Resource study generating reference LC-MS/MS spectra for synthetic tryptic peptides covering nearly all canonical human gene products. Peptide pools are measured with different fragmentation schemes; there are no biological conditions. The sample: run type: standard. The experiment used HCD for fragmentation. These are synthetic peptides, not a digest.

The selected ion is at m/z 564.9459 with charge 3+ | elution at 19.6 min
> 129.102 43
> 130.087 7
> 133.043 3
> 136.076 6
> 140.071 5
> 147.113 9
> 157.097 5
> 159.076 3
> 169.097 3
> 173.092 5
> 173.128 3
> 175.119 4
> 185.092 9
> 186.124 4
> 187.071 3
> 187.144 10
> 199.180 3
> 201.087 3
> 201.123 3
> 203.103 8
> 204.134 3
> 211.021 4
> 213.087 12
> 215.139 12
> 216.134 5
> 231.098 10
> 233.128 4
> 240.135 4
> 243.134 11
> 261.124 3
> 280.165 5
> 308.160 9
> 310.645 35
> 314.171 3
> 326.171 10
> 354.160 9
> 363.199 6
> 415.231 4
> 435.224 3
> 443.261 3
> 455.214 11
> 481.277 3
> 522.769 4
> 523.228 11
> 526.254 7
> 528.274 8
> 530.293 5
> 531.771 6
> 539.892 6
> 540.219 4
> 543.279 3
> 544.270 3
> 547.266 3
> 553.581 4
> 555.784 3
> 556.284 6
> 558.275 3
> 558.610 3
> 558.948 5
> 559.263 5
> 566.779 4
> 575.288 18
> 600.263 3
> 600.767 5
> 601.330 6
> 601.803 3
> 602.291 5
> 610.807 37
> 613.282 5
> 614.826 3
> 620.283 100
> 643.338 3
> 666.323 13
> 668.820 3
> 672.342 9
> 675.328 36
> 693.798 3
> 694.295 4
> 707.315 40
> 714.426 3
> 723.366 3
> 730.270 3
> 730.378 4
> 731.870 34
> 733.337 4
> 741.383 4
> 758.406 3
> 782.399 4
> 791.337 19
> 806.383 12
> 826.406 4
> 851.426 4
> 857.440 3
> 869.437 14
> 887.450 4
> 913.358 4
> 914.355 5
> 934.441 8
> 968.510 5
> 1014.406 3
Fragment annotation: 175.119: y1 +R | 363.199: y3 +ST | 523.228: y4 +C[Carbamidomethyl] | 620.283: y5 +P | 310.645: y5²⁺ | 707.315: y6 +S | 354.160: y6²⁺ | 806.383: y7 +V | 934.441: y8 +Q | 531.771: y9²⁺ +K | 575.288: y10²⁺ +S | 610.807: y11²⁺ +A | 675.328: y12²⁺ +E | 731.870: y13²⁺ +L | 782.399: y14²⁺ +T | 231.098: b2 +ET | 887.450: b8 | 522.769: y9-H2O²⁺ | 566.779: y10-NH3²⁺ | 601.803: y11-H2O²⁺ | 602.291: y11-NH3²⁺ | 666.323: y12-H2O²⁺ | 213.087: b2-H2O | 326.171: b3-H2O | 455.214: b4-H2O | 526.254: b5-H2O | 613.282: b6-H2O | 741.383: b7-H2O | 869.437: b8-H2O | 435.224: b8-H2O²⁺ | 968.510: b9-H2O | 528.274: b10-H2O²⁺ | 203.103: a2 | 157.097: int(SP-CO) | 159.076: int(AS) | 173.092: int(EA-CO) | 185.092: int(SP) | 187.144: int(TL-CO) | 201.087: int(EA) | 215.139: int(TL) | 216.134: int(SK) | 243.134: int(LE) | 314.171: int(LEA) | 415.231: int(ASKQ) | 443.261: int(SKQV) | 133.043: imm C(cam)
Potential peptides:
1. ETLEASKQVSPC[Carbamidomethyl]STR 0.99
Chemical formula: C68H117N21O27S | Calculated monoisotopic mass: 1691.8148 Da | Precursor mass error: +0.6 ppm | Matched intensity: 67% | Backbone bonds with an ion: 13 of 14 | Neutral mass: 1691.816 Da